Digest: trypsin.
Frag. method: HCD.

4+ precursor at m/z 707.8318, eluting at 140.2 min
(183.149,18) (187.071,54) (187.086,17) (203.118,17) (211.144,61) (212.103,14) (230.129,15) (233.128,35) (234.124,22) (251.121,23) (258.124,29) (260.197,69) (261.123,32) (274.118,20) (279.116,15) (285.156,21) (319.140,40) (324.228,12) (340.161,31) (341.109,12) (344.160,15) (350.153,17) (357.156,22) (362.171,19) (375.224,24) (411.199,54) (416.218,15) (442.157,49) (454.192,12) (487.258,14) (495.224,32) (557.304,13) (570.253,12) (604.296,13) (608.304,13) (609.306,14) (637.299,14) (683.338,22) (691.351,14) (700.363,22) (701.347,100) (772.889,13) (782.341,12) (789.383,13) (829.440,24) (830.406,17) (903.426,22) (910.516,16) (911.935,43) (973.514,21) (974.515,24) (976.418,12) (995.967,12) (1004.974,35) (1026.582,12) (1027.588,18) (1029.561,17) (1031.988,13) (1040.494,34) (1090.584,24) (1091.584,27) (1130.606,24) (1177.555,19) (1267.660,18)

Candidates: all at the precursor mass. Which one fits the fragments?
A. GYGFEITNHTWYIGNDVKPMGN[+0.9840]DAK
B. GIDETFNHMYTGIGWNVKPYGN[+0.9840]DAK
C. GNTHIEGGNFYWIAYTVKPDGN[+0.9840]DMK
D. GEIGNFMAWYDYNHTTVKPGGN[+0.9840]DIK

GEIGNFMAWYDYNHTTVKPGGN[+0.9840]DIK, listed as D. b and y ions with a match: 0 for A, 0 for B, 1 for C and 15 for D.

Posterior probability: 0.95
Peak assignments: 187.07 -> b2; 212.10 -> internal-PGG; 260.20 -> y2; 285.16 -> internal-IGN; 319.14 -> internal-GNF; 340.16 -> internal-HTT; 350.15 -> internal-FMA; 375.22 -> y3; 442.16 -> internal-PGGN[+0.9840]D; 454.19 -> b5-NH3; 604.30 -> y6; 683.34 -> y7-H2O; 691.35 -> y13²⁺; 701.35 -> y7; 772.89 -> y14²⁺; 829.44 -> y8; 830.41 -> y15²⁺; 903.43 -> y16-NH3²⁺; 911.94 -> y16²⁺; 995.97 -> y17-H2O²⁺; 1004.97 -> y17²⁺; 1029.56 -> y10; 1031.99 -> y18-NH3²⁺; 1040.49 -> y18²⁺; 1130.61 -> y11; 1267.66 -> y12